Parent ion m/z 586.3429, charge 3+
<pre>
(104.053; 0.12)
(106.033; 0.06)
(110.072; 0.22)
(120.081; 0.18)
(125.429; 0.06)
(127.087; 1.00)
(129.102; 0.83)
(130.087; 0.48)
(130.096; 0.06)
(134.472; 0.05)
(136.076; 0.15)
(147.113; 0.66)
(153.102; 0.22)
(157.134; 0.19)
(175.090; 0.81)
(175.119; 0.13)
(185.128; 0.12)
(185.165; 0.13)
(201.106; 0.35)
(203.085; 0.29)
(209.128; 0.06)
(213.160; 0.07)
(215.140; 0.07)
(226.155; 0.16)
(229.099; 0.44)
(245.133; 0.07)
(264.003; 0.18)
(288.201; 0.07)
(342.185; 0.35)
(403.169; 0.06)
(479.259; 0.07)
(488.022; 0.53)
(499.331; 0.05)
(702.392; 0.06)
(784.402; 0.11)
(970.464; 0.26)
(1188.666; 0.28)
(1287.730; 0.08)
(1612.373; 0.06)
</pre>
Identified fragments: 147.113 -> y1 +K; 499.331 -> y5; 1188.666 -> y11; 1287.730 -> y12 +V; 226.155 -> b2 +KP; 129.102 -> y1-H2O; 130.087 -> y1-NH3; 209.128 -> b2-NH3; 342.185 -> PML internal; 104.053 -> imm. M; 136.076 -> imm. Y
Best match: KPMLVAADIYRPAAIK
Estimated probability: 90%
Mods: none
Error: -0.0 ppm
Matched intensity: 35%
Bond coverage: 5 of 15
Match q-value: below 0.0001
Protein match: Signal recognition particle protein (ffh, P37105)
Location: 132-147
Order not shown by the fragments: K1-P2, M3-L4, A6-R11, P12-I15

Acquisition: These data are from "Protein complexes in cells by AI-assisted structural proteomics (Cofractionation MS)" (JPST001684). The specimen is from Bacillus subtilis subsp. subtilis str. 168. Sample details: strain: 168. Protease for the digest: trypsin. The mass spectrometer used for acquisition was Q Exactive.